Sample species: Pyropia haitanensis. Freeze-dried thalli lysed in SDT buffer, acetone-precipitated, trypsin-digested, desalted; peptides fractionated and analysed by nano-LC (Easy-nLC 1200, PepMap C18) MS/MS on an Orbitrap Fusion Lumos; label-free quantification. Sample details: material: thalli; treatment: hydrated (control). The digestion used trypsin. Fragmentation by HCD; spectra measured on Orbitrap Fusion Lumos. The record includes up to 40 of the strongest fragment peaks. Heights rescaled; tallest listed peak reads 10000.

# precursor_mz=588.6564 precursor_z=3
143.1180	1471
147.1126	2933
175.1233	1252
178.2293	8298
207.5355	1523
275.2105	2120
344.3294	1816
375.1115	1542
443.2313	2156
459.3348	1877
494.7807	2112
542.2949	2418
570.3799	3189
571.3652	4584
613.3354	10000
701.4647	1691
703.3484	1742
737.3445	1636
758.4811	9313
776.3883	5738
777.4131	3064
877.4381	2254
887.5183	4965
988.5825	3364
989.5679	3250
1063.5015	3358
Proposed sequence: KGQEVAYTEGIEAIKK (0.99)
Modified residues: none; Molecular formula: C78H130N20O26; Theoretical neutral mass: 1762.9465 Da; Intensity explained: 62%; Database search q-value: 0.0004; From protein: Lipoxygenase (lox, J7JU42); Location: 140-155; Neutral mass: 1762.947 Da; Residues whose order the peaks leave open: K1-E4, I11-E12, A13-I14
Annotated peaks:
mz,ion
147.1126,y1
275.2105,y2
459.3348,y4
701.4647,y6
758.4811,y7
887.5183,y8
988.5825,y9
494.7807,y9²⁺
443.2313,b4
542.2949,b5
613.3354,b6
776.3883,b7
877.4381,b8
1063.5015,b10